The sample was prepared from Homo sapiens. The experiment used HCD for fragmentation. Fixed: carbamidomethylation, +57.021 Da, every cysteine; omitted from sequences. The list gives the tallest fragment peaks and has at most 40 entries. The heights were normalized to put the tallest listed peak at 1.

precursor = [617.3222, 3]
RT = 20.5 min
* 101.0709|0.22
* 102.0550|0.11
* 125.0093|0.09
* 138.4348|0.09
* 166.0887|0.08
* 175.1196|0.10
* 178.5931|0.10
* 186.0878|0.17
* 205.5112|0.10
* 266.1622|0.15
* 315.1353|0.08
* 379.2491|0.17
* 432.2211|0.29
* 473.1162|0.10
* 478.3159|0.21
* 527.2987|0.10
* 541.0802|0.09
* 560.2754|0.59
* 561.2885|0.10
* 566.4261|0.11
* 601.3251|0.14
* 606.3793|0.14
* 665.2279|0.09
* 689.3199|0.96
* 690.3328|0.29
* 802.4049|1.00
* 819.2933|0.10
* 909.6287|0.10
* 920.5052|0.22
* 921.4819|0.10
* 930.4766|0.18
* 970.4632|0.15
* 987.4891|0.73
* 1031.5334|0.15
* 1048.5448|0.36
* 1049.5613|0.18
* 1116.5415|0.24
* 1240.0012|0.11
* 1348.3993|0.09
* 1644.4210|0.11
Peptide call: KHLVQQEGQLEQQER
Confidence: 99%
Elemental formula: C77H128N26O27 | Calculated mass: 1848.9442 Da | Matched intensity: 72% | Protein match: Involucrin (IVL, P07476) | Residues: 404-418 | Neutral mass: 1848.945 Da
Fragment ions: 101.0709 = immonium Q | 102.0550 = immonium E | 175.1196 = y1 | 186.0878 = internal GQ | 266.1622 = b2 | 379.2491 = b3 | 432.2211 = y3 | 478.3159 = b4 | 560.2754 = y4 | 606.3793 = b5 | 689.3199 = y5 | 802.4049 = y6 | 920.5052 = b8 | 930.4766 = y7 | 970.4632 = y8-17 | 987.4891 = y8 | 1031.5334 = b9-17 | 1048.5448 = b9 | 1116.5415 = y9